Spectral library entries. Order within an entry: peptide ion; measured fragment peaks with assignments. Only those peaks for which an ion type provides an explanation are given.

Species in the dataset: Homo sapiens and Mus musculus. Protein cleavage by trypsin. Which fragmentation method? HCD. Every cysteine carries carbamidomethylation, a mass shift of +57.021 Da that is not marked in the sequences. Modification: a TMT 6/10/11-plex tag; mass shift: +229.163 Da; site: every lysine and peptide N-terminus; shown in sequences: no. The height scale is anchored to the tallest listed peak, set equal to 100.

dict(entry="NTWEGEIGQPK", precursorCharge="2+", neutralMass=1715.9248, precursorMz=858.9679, mz_values=[230.170,344.212,376.275,417.265,427.250,445.260,473.328,584.365,603.346,631.341,658.408,732.384,760.380,771.495,817.401,849.959,850.455,918.453,946.444,957.555,1059.528,1086.598,1116.544,1244.607], intensity_values=[98,30,19,10,5,30,100,5,10,13,22,6,18,13,10,5,12,12,38,14,12,8,12,21], label=["tag ion","b(1)","y(1)","a(2)","b(2)-H2O","b(2)","y(2)","y(3)-NH3","a(3)","b(3)","y(4)","a(4)","b(4)","y(5)","b(5)","prec-H2O^2","prec-NH3^2","a(6)","b(6)","y(7)","b(7)","y(8)","b(8)","b(9)"])
Match confidence: 99%

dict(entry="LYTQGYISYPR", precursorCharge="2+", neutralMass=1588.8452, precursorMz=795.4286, mz_values=[136.075,175.118,230.170,255.145,272.171,315.260,343.255,418.211,506.320,522.270,607.368,735.418,792.450,955.512,1084.553,1137.628,1155.628,1247.615], intensity_values=[19,12,100,23,13,14,20,5,10,5,7,5,14,13,9,5,5,15], label=["imm. Y","y(1)","tag ion","y(2)-NH3","y(2)","a(1)","b(1)","y(3)-NH3","b(2)","y(4)","b(3)","b(4)","b(5)","b(6)","y(9)","b(8)-H2O","b(8)","y(10)"])
Match confidence: 99%

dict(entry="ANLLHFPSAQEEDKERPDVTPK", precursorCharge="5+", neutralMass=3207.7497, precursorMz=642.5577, mz_values=[110.071,120.081,185.092,230.170,257.140,285.135,301.207,376.278,389.743,415.251,463.277,473.329,500.340,509.981,521.317,528.335,548.323,574.376,591.338,673.445,700.717,729.727,762.078,764.464,778.477,811.100,885.521], intensity_values=[63,9,4,16,13,10,3,3,54,24,6,23,15,17,4,64,4,5,4,13,9,19,100,8,11,14,5], label=["imm. H","imm. F","int. PS","tag ion","int. HF-CO","int. HF","b(1)","y(1)","b(5)^2","b(2)","b(6)^2","y(2)","a(3)","y(9)^3","y(7)^2","b(3)","y(10)^3","y(3)","y(11)^3","y(4)","y(14)^3","y(15)^3","y(16)^3","y(9)^2","b(5)","y(17)^3","y(6)"])
Match confidence: 99%

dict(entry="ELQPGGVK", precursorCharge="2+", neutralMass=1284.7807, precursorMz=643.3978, mz_values=[230.170,331.218,359.213,376.276,444.302,472.297,475.345,532.362,572.361,589.388,600.356,634.881,686.440,797.473,811.450,814.499,927.578], intensity_values=[74,19,57,36,12,41,6,7,19,13,65,7,100,11,7,6,9], label=["tag ion","a(1)","b(1)","y(1)","a(2)","b(2)","y(2)","y(3)","a(3)","y(4)","b(3)","prec-NH3^2","y(5)","y(6)-NH3","b(6)","y(6)","y(7)"])
Match confidence: 99%